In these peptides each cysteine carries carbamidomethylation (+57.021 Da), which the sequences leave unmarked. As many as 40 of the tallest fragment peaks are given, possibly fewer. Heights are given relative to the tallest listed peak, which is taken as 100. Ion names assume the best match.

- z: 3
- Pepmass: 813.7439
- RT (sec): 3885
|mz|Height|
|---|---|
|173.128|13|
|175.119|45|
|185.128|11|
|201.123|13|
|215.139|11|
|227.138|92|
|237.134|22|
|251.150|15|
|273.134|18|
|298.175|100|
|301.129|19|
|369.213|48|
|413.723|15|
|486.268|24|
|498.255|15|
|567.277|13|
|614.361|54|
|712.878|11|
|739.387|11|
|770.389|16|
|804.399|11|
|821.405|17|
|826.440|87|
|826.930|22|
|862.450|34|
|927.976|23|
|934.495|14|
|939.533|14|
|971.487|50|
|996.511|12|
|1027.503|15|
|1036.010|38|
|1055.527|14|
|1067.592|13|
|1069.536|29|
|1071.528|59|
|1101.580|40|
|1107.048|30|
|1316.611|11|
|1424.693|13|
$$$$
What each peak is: 175.119 -> y1 +R, 486.268 -> y4 +PVD, 614.361 -> y5 +K, 826.440 -> y7 +PD, 413.723 -> y7++, 1067.592 -> y9 +QI, 712.878 -> y12++ +DNK, 770.389 -> y13++ +D, 826.930 -> y14++ +L, 862.450 -> y15++ +A, 927.976 -> y16++ +M, 971.487 -> y17++ +S, 1036.010 -> y18++ +E, 1071.528 -> y19++ +A, 1107.048 -> y20++ +A, 227.138 -> b2 +(ac)-AL, 298.175 -> b3 +A, 369.213 -> b4 +A, 498.255 -> b5 +E, 1027.503 -> y18-NH3++, 567.277 -> b6-H2O, 185.128 -> LA internal
Matches:
1. (ac)-ALAAESMALDDNKQIPDKPVDR - firm, 99%
Mods: acetylation on the N-terminus; Chemical formula: C103H171N29O37S; Theoretical neutral mass: 2438.2111 Da; Matched intensity: 73%; Protein: Histone deacetylase complex subunit SAP18 (100115289, A0A7M7GCE6); Species: Nasonia vitripennis; Neutral mass: 2438.210 Da; Order not fixed by the main ion series: A1-L2, D11-K13, Q14-I15, P16-D17, P19-D21

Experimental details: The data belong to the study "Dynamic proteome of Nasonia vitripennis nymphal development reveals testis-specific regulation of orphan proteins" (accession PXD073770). Sample source (organism): Nasonia vitripennis. The proteins had been digested by trypsin. Analysis was carried out on Q Exactive HF.